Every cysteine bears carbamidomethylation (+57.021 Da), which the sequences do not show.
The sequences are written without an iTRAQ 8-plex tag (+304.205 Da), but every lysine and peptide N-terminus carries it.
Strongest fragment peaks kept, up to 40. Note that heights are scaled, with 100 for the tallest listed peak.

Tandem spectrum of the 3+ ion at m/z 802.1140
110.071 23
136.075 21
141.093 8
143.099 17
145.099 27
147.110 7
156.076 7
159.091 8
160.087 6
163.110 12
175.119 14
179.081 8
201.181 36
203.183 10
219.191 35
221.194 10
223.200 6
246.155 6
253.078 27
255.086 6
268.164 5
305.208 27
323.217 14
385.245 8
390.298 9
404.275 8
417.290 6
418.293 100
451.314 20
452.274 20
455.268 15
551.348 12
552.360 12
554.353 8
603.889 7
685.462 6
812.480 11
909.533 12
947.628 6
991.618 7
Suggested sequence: KIQEVLHQMGQEEAR, probability 0.65
Neutral mass: 2403.320 Da
Annotated peaks: 110.071 -> H immonium, 175.119 -> y1, 246.155 -> y2, 417.290 -> b2-NH3^2, 554.353 -> b4^2, 603.889 -> b5^2

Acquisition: Organism of origin: Penaeus vannamei. Sample details: material: hepatopancreas; treatment: white spot syndrome virus infection; time: 12 h post infection. Peptides were generated by digestion with trypsin. The spectra were recorded on Q Exactive HF.